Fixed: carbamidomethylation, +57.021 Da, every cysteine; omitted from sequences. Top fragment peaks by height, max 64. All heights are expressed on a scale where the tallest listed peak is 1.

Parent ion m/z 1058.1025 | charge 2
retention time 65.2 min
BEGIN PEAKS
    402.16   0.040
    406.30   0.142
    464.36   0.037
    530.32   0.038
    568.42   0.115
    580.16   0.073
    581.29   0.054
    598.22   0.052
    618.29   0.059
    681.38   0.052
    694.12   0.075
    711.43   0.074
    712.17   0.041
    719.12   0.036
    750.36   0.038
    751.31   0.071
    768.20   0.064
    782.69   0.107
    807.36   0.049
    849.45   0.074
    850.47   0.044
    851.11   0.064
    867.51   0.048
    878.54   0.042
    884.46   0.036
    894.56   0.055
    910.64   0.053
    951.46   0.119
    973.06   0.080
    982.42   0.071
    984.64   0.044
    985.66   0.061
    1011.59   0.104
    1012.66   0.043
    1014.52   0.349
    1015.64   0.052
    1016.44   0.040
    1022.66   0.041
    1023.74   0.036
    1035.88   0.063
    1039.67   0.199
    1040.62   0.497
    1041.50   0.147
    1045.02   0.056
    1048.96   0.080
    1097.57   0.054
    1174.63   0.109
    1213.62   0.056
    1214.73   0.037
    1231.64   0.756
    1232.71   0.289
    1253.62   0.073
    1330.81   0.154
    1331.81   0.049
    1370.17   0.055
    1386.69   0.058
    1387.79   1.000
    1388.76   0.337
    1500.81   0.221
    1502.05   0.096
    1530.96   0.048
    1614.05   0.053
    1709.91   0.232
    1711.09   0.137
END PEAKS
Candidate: VNNSSLIGVGYTQTLR[Label:13C(6)]PGVK[Label:13C(6)]
Posterior probability: 0.99
Monoisotopic mass: 2114.1887 Da | Mass error: +0.8 ppm | Residues the ladder does not order: V1-N2, P17-K20
Interpreted peaks: y4 = 406.30; y5 = 568.42; y6 = 681.38; y7 = 782.69; y8 = 910.64; y9 = 1011.59; y10 = 1174.63; y11 = 1231.64; y12 = 1330.81; y13 = 1387.79; y14 = 1500.81; y15 = 1614.05; y16 2+ = 851.11; y17 2+ = 894.56; y18 2+ = 951.46; b9 = 884.46; b16 = 1709.91; y11-H2O = 1213.62; b6-NH3 = 598.22; b7-NH3 = 711.43; b9-NH3 = 867.51; y9 isotope = 1012.66; y11 isotope = 1232.71; y12 isotope = 1331.81; y13 isotope = 1388.76; b16 isotope = 1711.09

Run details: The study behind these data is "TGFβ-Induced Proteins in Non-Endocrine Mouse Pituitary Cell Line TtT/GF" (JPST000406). Material from Mus musculus was analysed. Experimental condition: strain: TtT/GF; material: cultured cells; silac mix: vehicle (light) and SB431542 TGFβ receptor I inhibitor (heavy); fraction: fraction 24. Protease for the digest: trypsin. Recorded on LTQ Orbitrap. Expect fragment mass errors of up to 0.5 m/z.